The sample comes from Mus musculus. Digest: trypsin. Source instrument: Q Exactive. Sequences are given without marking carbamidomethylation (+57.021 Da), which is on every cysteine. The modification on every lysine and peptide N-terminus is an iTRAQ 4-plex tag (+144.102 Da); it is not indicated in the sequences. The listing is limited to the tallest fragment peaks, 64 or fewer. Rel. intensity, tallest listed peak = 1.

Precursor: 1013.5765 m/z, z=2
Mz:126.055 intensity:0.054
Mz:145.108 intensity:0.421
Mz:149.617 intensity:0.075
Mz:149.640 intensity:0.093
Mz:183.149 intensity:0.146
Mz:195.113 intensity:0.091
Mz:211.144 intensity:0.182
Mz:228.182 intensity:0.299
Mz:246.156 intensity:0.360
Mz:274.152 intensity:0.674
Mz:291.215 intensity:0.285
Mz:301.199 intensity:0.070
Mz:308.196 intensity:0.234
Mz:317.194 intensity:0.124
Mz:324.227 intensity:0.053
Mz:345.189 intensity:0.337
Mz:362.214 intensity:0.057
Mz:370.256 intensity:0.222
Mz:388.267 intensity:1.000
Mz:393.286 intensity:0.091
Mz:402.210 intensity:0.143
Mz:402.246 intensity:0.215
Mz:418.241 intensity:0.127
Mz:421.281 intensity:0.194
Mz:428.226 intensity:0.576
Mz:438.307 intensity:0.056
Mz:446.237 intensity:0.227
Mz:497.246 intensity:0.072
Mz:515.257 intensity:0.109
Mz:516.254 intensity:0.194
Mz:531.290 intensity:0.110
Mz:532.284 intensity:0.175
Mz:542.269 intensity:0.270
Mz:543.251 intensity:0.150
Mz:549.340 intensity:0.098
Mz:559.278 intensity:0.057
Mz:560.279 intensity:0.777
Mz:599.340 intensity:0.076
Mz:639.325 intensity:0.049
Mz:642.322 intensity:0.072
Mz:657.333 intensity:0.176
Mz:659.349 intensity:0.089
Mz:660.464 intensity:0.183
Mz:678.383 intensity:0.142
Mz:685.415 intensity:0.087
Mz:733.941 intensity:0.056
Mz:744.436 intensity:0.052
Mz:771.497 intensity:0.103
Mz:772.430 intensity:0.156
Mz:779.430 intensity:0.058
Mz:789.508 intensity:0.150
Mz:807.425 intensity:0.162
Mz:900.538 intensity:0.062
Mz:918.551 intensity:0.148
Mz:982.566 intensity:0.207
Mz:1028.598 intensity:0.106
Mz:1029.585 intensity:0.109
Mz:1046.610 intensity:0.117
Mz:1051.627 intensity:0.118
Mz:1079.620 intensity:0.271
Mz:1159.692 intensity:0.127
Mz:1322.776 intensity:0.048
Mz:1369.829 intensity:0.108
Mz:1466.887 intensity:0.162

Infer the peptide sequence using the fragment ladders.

In neutral form, the 2+ precursor at m/z 1013.5765 has a mass of 2025.138 Da.

y series | from C-terminus | start H2O + H+ (19.018):
y1 291.215: +272.197 = K(+144.10)
y2 388.267: +97.052 = P
y3 660.464: +272.197 = K(+144.10)
y4 789.508: +129.044 = E
y5 918.551: +129.043 = E
y6 1046.610: +128.059 = Q
y7 1159.692: +113.082 = L/I
y9 1369.829: +210.137 = perhaps L/I + P (order unknown)
y10 1466.887: +97.058 = P
Intact peptide (MH+) less the final y ion: 559.26 = a gap, not read here

From a start of one proton (1.007), the b ions read from the N-terminal end:
b1 274.152: +273.145 = E with the terminal +144.10
b2 345.189: +71.037 = A
b3 446.237: +101.048 = T
b4 560.279: +114.042 = N
b5 657.333: +97.054 = P

Result: EATNP[210.137]LQEEKPK, incomplete where a mass is shown. Read L as L or I.

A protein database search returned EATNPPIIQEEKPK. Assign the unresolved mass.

210.137: PI, 210.137 by calculation
Whole peptide: calculated 2025.147 Da, measured 2025.138.

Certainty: 99%
Ions assigned: 291.215 -> y1, 388.267 -> y2, 660.464 -> y3, 789.508 -> y4, 918.551 -> y5, 1046.610 -> y6, 1159.692 -> y7, 1369.829 -> y9, 685.415 -> y9++, 1466.887 -> y10, 733.941 -> y10++, 274.152 -> b1, 345.189 -> b2, 446.237 -> b3, 560.279 -> b4, 657.333 -> b5, 370.256 -> y2-H2O, 771.497 -> y4-H2O, 900.538 -> y5-H2O, 1028.598 -> y6-H2O, 1029.585 -> y6-NH3, 428.226 -> b3-H2O, 542.269 -> b4-H2O, 543.251 -> b4-NH3, 639.325 -> b5-H2O, 246.156 -> a1, 317.194 -> a2, 418.241 -> a3, 532.284 -> a4, 183.149 -> int PI-CO, 195.113 -> int PP, 211.144 -> int PI, 308.196 -> int PPI, 324.227 -> int PII, 402.246 -> int EK, 421.281 -> int PPII, 531.290 -> int EEK, 549.340 -> int PPIIQ, 659.349 -> int QEEK, 678.383 -> int PPIIQE, 145.108 -> intact tag